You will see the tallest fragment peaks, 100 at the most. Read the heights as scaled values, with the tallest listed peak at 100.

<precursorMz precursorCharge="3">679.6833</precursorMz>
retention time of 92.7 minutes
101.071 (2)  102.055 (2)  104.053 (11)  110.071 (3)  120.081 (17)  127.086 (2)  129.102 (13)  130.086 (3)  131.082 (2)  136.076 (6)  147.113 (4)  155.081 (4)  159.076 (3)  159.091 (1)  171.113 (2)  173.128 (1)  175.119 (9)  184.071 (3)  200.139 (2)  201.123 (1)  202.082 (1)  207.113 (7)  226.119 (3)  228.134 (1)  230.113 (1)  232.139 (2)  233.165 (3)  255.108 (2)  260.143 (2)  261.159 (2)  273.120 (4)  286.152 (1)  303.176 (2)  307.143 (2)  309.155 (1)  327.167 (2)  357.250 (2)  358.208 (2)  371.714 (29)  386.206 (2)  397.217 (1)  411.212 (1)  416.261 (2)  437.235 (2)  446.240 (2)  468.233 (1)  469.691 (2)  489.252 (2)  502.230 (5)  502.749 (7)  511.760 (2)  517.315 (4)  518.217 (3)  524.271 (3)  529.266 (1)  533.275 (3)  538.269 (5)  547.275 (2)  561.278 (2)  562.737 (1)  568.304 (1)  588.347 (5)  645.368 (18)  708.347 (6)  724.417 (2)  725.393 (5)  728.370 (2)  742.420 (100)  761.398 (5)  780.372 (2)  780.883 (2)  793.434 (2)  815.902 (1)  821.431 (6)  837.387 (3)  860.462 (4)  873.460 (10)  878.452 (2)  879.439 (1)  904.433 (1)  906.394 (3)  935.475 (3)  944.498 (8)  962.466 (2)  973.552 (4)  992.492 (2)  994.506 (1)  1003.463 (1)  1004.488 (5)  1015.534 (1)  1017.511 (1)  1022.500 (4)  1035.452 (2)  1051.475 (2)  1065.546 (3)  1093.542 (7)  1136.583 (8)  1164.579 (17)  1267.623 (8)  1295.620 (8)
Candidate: FREQFLGGSAAMPGATLQR, 0.99
Formula: C89H141N27O26S | Matched intensity: 75% | Bond coverage: 15 of 18 | Measured neutral mass: 2036.028 Da | Order not shown by the fragments: F1-Q4
Fragment ions:
- 175.119: y1
- 303.176: y2
- 416.261: y3
- 517.315: y4
- 588.347: y5
- 645.368: y6
- 742.420: y7
- 371.714: y7++
- 873.460: y8
- 437.235: y8++
- 944.498: y9
- 1015.534: y10
- 561.278: b4
- 708.347: b5
- 821.431: b6
- 878.452: b7
- 935.475: b8
- 1022.500: b9
- 511.760: b9++
- 1093.542: b10
- 547.275: b10++
- 1164.579: b11
- 1295.620: b12
- 286.152: y2-NH3
- 724.417: y7-H2O
- 725.393: y7-NH3
- 1004.488: b9-H2O
- 502.749: b9-H2O++
- 538.269: b10-H2O++
- 793.434: a6
- 994.506: a9
- 1065.546: a10
- 1136.583: a11
- 1267.623: a12
- 127.086: int(PG-CO)
- 131.082: int(SA-CO)
- 155.081: int(PG)
- 159.076: int(SA)
- 171.113: int(LG)
- 184.071: int(GGS-H2O)
- 202.082: int(GGS)
- 226.119: int(PGA)
- 228.134: int(LGG)
- 230.113: int(SAA)
- 233.165: int(FL-CO)
- 261.159: int(FL)
- 273.120: int(GGSA)
- 327.167: int(PGAT)
- 446.240: int(QFLG)
- 568.304: int(PGATLQ)
- 101.071: immonium Q
- 102.055: immonium E
- 104.053: immonium M
- 120.081: immonium F

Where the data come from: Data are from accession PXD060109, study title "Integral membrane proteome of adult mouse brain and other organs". Sample species: Mus musculus. Sample conditions: genotype: wild type; material: intestine; extract: integral membrane fraction (carbonate-extracted); time: adult. Proteins were digested with trypsin.